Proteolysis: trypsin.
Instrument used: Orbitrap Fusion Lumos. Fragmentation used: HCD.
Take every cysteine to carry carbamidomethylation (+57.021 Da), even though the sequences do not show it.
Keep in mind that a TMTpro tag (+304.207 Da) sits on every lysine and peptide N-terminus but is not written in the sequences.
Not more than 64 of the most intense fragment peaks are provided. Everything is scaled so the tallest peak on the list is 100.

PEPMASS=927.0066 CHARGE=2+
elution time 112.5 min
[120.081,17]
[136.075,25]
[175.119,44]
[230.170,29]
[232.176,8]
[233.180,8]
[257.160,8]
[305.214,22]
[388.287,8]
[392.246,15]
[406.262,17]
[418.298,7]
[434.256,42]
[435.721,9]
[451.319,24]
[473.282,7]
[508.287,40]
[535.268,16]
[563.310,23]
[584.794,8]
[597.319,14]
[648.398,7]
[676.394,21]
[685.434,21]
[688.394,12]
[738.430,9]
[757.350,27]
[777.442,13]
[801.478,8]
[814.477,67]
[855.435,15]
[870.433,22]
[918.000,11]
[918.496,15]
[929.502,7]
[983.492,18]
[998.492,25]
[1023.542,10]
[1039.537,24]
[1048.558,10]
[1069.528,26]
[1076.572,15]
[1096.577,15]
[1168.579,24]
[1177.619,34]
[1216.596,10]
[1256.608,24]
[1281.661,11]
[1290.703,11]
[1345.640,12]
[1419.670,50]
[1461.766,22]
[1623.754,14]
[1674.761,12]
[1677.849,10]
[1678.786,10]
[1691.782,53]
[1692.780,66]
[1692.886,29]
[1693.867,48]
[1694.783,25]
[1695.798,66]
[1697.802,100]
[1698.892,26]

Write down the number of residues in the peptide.
The peptide has 14 residues.

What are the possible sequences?
SGNITFDEIVNIAR (very strong, 99%)

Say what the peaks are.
{"120.081": "imm F", "175.119": "y1", "305.214": "whole tag", "392.246": "b1", "473.282": "y4", "563.310": "b3", "648.398": "a4", "676.394": "b4", "685.434": "y6", "777.442": "b5", "814.477": "y7", "918.000": "parent-18^2", "918.496": "parent-17^2", "929.502": "y8", "1039.537": "b7", "1076.572": "y9", "1168.579": "b8", "1177.619": "y10", "1281.661": "b9", "1290.703": "y11", "1461.766": "y13"}

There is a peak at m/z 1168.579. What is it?
The identity of the m/z 1168.579 peak is b8: the first 8 residues (SGNITFDE), charge 1+.

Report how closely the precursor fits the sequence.
Computed m/z 927.0080, giving -1.5 ppm error.